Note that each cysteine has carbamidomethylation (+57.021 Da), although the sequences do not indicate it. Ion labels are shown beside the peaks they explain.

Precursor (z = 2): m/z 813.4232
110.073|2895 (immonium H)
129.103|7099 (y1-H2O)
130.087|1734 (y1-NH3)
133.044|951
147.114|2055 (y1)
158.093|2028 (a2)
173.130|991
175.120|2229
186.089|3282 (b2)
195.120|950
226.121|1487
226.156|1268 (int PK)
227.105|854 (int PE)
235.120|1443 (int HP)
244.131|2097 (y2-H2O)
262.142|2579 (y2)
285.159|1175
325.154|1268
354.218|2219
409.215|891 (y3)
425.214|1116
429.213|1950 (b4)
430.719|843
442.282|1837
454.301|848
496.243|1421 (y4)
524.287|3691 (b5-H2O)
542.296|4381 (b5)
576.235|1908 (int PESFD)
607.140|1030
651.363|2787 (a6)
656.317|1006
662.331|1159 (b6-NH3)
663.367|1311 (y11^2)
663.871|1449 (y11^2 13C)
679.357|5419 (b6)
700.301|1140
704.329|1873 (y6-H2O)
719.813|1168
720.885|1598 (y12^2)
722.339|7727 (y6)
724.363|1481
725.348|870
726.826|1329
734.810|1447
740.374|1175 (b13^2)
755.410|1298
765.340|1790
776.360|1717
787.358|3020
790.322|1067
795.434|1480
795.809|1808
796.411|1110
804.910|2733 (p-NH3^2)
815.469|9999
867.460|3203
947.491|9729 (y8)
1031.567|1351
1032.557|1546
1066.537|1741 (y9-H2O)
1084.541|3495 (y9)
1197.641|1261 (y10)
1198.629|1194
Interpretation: NADKLHPKPESFDK
Estimated probability: 0.99
Modifications: none; Chemical formula: C72H112N20O23; Precursor error: +6.7 ppm; Share of listed intensity explained: 60%; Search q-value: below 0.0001; From protein: Nicotinamide-nucleotide adenylyltransferase (CAALFM_C113270WA, Q5AL24); Measured neutral mass: 1624.832 Da

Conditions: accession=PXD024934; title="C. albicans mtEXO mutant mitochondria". The sample under study is from Candida albicans. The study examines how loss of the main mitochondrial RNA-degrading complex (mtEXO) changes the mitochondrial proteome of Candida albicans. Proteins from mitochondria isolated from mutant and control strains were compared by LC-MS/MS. Sample details: material: isolated mitochondria; extract: FASP trypsin digest. The digestion used trypsin. Setup: LTQ Orbitrap Elite, HCD.